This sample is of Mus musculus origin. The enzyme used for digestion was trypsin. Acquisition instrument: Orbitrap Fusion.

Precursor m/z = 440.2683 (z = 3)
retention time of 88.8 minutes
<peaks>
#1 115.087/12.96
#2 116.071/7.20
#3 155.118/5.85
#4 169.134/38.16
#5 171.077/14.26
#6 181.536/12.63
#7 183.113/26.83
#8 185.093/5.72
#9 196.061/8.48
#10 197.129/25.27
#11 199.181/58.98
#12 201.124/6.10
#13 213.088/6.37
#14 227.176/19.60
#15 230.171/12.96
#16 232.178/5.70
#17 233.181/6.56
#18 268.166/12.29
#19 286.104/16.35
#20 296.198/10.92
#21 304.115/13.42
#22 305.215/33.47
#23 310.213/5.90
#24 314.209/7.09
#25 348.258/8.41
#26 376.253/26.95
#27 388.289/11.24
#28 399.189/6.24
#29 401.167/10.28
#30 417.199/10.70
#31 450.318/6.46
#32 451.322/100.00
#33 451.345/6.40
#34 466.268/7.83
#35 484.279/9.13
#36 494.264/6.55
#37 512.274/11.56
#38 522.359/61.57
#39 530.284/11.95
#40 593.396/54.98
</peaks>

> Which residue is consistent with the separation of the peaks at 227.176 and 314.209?
Peak-to-peak difference 87.033; matches serine (S), residue mass 87.032.

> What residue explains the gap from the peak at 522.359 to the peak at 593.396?
They sit 71.037 apart, and that matches alanine (A) (residue mass 71.037).

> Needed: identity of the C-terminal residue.
K, lysine.

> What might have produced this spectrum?
LLSTDPVAAK[TMTpro] (confidence 0.99)

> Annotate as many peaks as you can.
{"PV-CO internal": 169.134, "LS-H2O internal": 183.113, "DP-CO internal": 185.093, "PV internal": 197.129, "a2": 199.181, "LS internal": 201.124, "DP internal": 213.088, "b2": 227.176, "PVA internal": 268.166, "STD-H2O internal": 286.104, "b3-H2O": 296.198, "STD internal": 304.115, "cleaved tag": 305.215, "b3": 314.209, "STDP internal": 401.167, "LSTD internal": 417.199, "y1": 451.322, "b5-H2O": 512.274, "y2": 522.359, "b5": 530.284, "y3": 593.396}